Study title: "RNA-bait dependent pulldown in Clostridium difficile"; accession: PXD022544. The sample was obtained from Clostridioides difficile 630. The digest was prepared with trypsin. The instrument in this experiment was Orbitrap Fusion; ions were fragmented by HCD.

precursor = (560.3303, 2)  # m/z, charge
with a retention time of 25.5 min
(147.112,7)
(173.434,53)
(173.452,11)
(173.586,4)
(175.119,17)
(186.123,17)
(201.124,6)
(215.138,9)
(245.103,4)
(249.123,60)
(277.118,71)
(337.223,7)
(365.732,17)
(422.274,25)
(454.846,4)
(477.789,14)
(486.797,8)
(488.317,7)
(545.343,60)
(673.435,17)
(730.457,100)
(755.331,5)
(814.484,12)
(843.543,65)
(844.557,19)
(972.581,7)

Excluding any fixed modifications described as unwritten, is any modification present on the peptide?
No, there is none to report.

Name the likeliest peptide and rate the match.
FEIGKGTVLR
Estimated confidence: 99%

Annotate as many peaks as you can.
y1 175.12
internal-GK 186.12
internal-TV 201.12
a2 249.12
b2 277.12
y6^2+ 337.22
y7^2+ 365.73
y8^2+ 422.27
y9-18^2+ 477.79
y9^2+ 486.80
y4 488.32
y5 545.34
y6 673.44
y7 730.46
y8 843.54
y9 972.58

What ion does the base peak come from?
The signal at m/z 730.457 is annotated y7: the last 7 residues (GKGTVLR), charge 1+.